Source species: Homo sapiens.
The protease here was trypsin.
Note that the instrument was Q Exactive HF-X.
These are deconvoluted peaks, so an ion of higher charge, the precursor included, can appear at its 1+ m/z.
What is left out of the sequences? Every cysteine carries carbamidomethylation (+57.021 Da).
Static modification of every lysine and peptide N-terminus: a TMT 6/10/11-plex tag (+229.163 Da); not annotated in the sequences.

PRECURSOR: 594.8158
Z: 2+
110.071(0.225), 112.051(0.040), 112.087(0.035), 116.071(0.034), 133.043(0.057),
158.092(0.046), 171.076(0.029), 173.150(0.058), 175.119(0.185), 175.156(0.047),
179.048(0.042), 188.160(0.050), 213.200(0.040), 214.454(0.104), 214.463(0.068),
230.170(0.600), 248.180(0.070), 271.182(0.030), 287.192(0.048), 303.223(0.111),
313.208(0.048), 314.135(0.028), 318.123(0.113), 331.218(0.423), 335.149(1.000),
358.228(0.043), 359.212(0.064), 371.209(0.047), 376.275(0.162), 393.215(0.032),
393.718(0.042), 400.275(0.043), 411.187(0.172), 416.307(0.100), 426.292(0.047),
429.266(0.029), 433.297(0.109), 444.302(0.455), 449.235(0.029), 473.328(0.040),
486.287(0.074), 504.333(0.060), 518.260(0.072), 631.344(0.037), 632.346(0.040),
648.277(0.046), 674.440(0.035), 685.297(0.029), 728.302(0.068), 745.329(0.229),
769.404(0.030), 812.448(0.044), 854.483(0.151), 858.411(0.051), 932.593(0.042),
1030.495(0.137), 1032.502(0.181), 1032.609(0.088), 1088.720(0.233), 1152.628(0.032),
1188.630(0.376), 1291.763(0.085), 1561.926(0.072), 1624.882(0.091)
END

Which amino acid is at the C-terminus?
Arginine (R).

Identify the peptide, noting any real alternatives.
TLPPTDCR
Probability: 99%
Alternatives: none close

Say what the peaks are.
175.119 = y1; 335.149 = y2; 648.277 = y5; 745.329 = y6; 858.411 = y7; 331.218 = b1; 444.302 = b2; 854.483 = b6; 158.092 = y1-NH3; 318.123 = y2-NH3; 728.302 = y6-NH3; 426.292 = b2-H2O; 303.223 = a1; 416.307 = a2; 1188.630 = precursor; 314.135 = internal PTD; 411.187 = internal PPTD; 112.087 = immonium R-NH3; 133.043 = immonium C(cam); 230.170 = whole tag

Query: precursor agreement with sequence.
The calculated m/z is 594.8159, so the error is -0.1 ppm.

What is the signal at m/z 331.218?
Identity of m/z 331.218: b1 - the first residue (T), charge 1+.

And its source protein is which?
Oxysterol-binding protein-related protein 2 (OSBPL2, Q9H1P3), residues 396 to 403.